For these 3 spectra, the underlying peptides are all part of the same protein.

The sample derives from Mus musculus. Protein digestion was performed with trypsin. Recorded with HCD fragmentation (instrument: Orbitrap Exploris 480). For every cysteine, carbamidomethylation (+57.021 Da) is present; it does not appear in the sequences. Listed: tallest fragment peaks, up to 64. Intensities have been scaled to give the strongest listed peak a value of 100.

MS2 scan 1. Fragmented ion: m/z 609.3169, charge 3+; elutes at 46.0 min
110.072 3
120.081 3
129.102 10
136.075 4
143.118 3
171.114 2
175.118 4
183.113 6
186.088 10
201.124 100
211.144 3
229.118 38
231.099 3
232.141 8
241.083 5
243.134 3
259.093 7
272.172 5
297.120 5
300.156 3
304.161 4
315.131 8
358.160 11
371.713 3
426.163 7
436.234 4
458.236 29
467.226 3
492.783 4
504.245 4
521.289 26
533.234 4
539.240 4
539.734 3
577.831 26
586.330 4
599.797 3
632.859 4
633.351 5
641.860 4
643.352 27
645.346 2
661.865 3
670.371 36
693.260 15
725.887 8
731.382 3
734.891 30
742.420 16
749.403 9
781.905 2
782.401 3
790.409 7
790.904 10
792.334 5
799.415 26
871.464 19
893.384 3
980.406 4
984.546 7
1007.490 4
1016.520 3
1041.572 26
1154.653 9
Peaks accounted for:
201.12  a2
229.12  b2
670.37  y13 2+
734.89  y14 2+
458.24  y4
643.35  y6
521.29  y10 2+
577.83  y11 2+
799.42  y15 2+
1041.57  y10
871.46  y8
742.42  y7
358.16  b3
186.09  internal GQ
790.90  y15-NH3 2+
1154.65  y11
232.14  y2
315.13  internal EGQ
725.89  y14-H2O 2+
984.55  y9
259.09  internal EE
790.41  y15-H2O 2+
241.08  internal EE-H2O
633.35  y12-NH3 2+
297.12  internal EGQ-H2O
175.12  y1
492.78  y9 2+
586.33  y5
436.23  y8 2+
641.86  y12 2+
632.86  y12-H2O 2+
231.10  internal EE-CO
243.13  internal LE
371.71  y7 2+
661.87  y13-NH3 2+
300.16  internal GLE
143.12  internal LG-CO
171.11  internal LG
Putative IDs: {"DLEEGQLGLEVGKPEGR": "very high, 99%"}
Probable second peptide in the scan: KFWSSLPSTVCNDER (3+), giving y2 304.16, y4 533.23, y5 693.26, b6 749.40, y6 792.33, y7 893.38, y8 980.41

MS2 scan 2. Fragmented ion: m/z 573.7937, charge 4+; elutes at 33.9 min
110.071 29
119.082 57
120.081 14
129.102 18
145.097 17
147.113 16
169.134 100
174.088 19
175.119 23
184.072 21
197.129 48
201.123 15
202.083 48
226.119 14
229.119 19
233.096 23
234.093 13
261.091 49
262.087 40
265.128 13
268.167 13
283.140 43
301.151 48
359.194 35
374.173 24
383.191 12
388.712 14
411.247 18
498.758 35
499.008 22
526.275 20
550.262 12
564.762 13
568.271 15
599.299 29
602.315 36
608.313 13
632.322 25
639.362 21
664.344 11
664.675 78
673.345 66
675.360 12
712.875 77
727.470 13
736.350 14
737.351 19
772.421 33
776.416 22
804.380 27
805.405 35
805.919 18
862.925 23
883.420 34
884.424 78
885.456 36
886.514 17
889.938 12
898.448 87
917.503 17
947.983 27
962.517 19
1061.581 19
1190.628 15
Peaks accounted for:
169.13  internal VP-CO
898.45  y16 2+
664.68  y18 3+
712.88  y12 2+
202.08  b2
301.15  b3
197.13  internal VP
283.14  b3-H2O
498.76  y18 4+
805.41  y14 2+
110.07  imm. H
599.30  y16 3+
947.98  y17 2+
632.32  y17 3+
175.12  y1
862.93  y15 2+
499.01  y18 4+ isotope
776.42  y6
184.07  b2-H2O
639.36  y5
526.28  y4
229.12  internal EV
962.52  y8
1061.58  y9
174.09  a2
411.25  y3
568.27  internal PVADGQ
1190.63  y10
201.12  internal EV-CO
226.12  internal QP
388.71  y6 2+
268.17  internal PVA
383.19  internal PVAD
889.94  y16-NH3 2+
550.26  internal PHEVS
664.34  y11 2+
Putative IDs: {"NSVPVADGQPHEVSVHIDVHR": "very high, 99%"}

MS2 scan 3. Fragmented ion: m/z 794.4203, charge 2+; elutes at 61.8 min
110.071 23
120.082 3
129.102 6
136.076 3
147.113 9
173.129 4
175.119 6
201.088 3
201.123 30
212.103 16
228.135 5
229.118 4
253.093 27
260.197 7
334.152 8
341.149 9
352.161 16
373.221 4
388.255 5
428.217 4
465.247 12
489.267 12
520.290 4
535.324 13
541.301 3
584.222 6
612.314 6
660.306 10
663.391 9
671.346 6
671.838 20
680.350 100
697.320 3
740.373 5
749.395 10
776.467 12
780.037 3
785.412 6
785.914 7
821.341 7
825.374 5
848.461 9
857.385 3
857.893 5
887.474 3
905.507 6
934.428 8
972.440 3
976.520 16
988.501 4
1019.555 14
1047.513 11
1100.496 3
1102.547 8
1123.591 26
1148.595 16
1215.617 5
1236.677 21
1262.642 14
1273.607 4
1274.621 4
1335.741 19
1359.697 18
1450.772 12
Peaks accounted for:
253.09  b2
1123.59  y9
110.07  imm. H
1236.68  y10
1335.74  y11
352.16  b3
976.52  y8
1450.77  y12
465.25  b4
749.40  y6
848.46  y7
334.15  b3-H2O
785.91  prec-H2O 2+ isotope
612.31  b5
175.12  y1
785.41  prec-H2O 2+
740.37  b6
1215.62  b10
520.29  y4
373.22  y3
120.08  imm. F
Putative IDs: {"HDVLFQVTQFPTR": "very high, 99%"}
Probable second peptide in the scan: DIPNENELQFQIK (2+), giving y1 147.11, b2 229.12, y2 260.20, y3 388.26, y4 535.32, y6 776.47, y7 905.51, y8 1019.56, y9 1148.60, y10 1262.64, y11 1359.70

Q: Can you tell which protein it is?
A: Chondroitin sulfate proteoglycan 4 (Cspg4, Q8VHY0).